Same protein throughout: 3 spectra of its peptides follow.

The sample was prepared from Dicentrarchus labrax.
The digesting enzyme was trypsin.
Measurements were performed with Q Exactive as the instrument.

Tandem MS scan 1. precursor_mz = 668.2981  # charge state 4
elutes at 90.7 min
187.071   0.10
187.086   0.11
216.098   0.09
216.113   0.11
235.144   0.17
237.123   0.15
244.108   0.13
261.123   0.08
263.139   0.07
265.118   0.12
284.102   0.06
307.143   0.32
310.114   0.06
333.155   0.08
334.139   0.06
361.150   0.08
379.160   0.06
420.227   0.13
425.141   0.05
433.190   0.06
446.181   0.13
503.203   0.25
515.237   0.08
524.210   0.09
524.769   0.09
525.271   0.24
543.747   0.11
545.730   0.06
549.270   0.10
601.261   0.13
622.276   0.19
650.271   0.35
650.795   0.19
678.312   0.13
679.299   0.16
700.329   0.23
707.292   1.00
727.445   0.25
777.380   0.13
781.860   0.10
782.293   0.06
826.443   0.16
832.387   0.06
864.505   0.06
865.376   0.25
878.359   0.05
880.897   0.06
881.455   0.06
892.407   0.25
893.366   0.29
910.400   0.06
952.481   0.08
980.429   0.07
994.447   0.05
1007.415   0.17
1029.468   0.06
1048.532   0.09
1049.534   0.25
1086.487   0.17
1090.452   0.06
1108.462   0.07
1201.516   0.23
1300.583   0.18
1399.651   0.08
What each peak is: y2+ at 307.143, y3+ at 420.227, y4+ at 549.270, y5+ at 678.312, y6+ at 777.380, y7+ at 892.407, y8+ at 1029.468, y8++ at 515.237, y9+ at 1086.487, y9++ at 543.747, y10+ at 1201.516, y10++ at 601.261, y11+ at 1300.583, y11++ at 650.795, y12+ at 1399.651, y12++ at 700.329, y13++ at 781.860, y14++ at 832.387, b3+ at 446.181, b4+ at 503.203, b5+ at 650.271, b6+ at 707.292, b7+ at 893.366, b8+ at 1007.415, b9+ at 1108.462, b9-H2O+ at 1090.452, b9-H2O++ at 545.730, a5+ at 622.276, a6+ at 679.299, a7+ at 865.376, internal-EG at 187.071, internal-NT at 216.098, internal-GW-CO at 216.113, internal-YV-CO at 235.144, internal-TY-CO at 237.123, internal-GW at 244.108, internal-YV at 263.139, internal-TY at 265.118, internal-DGH at 310.114, internal-EGF at 334.139, internal-NTY-H2O at 361.150, internal-NTY at 379.160, internal-DGHD at 425.141
First choice: RC[Carbamidomethyl]EGFGWNTYVVDGHDVEELC[Carbamidomethyl]K
ID confidence: very high
Runners-up: none found

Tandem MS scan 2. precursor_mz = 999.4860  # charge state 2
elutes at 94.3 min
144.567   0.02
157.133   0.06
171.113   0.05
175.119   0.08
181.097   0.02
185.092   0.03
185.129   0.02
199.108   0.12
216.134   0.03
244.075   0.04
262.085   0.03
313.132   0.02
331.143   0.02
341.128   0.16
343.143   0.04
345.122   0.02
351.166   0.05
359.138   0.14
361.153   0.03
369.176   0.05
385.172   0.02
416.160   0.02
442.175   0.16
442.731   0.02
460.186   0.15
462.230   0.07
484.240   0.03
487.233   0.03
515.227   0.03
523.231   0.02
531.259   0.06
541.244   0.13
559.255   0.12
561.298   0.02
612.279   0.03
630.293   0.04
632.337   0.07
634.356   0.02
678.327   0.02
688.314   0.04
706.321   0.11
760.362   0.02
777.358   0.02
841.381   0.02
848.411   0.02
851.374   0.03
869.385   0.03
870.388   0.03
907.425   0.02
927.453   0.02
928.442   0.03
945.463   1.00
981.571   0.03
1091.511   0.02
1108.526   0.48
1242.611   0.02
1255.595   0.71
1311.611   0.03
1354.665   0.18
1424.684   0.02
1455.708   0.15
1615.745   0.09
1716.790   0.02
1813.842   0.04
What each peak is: y1+ at 175.119, y4+ at 462.230, y5+ at 561.298, y6+ at 632.337, y8+ at 848.411, y9+ at 945.463, y10+ at 1108.526, y11+ at 1255.595, y12+ at 1354.665, y13+ at 1455.708, y14+ at 1615.745, y15+ at 1716.790, y16+ at 1813.842, y16++ at 907.425, b2+ at 185.129, y9-H2O+ at 927.453, y9-NH3+ at 928.442, a2+ at 157.133, internal-AV at 171.113, internal-PT-H2O at 181.097, internal-PS at 185.092, internal-PT at 199.108, internal-TC[Carbamidomethyl]-H2O at 244.075, internal-TC[Carbamidomethyl] at 262.085, internal-PTC[Carbamidomethyl]-H2O at 341.128, internal-C[Carbamidomethyl]TV-H2O at 343.143, internal-PTC[Carbamidomethyl] at 359.138, internal-C[Carbamidomethyl]TV at 361.153, internal-PSEA at 385.172, internal-PTC[Carbamidomethyl]T at 460.186, internal-PSEAV at 484.240, internal-PTC[Carbamidomethyl]TV at 559.255, internal-PTC[Carbamidomethyl]TVF at 706.321
First choice: AIPTC[Carbamidomethyl]TVFYPSEAVSAER
ID confidence: very high
Runners-up: none found

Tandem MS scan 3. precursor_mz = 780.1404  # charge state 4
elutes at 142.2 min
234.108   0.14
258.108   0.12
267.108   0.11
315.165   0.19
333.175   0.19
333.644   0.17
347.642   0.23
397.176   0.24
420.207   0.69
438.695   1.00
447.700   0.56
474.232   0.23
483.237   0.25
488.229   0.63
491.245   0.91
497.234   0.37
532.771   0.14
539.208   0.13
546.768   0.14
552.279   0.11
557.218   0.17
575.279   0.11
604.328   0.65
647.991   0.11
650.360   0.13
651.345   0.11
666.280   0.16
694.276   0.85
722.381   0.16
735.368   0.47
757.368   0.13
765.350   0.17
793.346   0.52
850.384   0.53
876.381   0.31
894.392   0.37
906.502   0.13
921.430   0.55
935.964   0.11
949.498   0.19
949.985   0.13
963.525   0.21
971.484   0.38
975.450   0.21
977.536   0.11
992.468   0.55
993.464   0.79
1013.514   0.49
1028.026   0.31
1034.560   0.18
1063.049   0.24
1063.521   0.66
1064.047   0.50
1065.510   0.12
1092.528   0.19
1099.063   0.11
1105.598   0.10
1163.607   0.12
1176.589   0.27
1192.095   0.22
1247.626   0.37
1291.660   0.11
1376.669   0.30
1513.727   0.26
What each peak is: y3+ at 333.175, y4+ at 420.207, y5+ at 491.245, y6+ at 604.328, y7+ at 735.368, y9+ at 921.430, y10+ at 992.468, y12+ at 1176.589, y13+ at 1247.626, y14+ at 1376.669, y15+ at 1513.727, y15++ at 757.368, y21++ at 1013.514, y22++ at 1063.049, b5+ at 557.218, b6+ at 694.276, b6++ at 347.642, b7+ at 793.346, b7++ at 397.176, b8+ at 894.392, b8++ at 447.700, b9+ at 993.464, b9++ at 497.234, b10+ at 1092.528, b10++ at 546.768, b11++ at 575.279, b18++ at 935.964, b19++ at 971.484, b19+++ at 647.991, b20++ at 1028.026, b22++ at 1099.063, b24++ at 1192.095, y3-H2O+ at 315.165, b5-H2O+ at 539.208, b8-H2O+ at 876.381, b8-H2O++ at 438.695, b9-H2O+ at 975.450, b9-H2O++ at 488.229, a6+ at 666.280, a7+ at 765.350, internal-AAD at 258.108, internal-HE at 267.108
First choice: [Gln->pyro-Glu]-QSDKDHVTVVGAGITLHEALAAADMLASEGK
ID confidence: very high
Runners-up: none found

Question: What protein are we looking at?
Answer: Transketolase (tktb, A0A8C4HB22).

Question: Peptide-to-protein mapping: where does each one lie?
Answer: RCEGFGWNTYVVDGHDVEELCK (205-226), AIPTCTVFYPSEAVSAER (443-460), QSDKDHVTVVGAGITLHEALAAADMLASEGK (501-531).

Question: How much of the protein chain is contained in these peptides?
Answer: Coverage = 71/629 residues = 11%.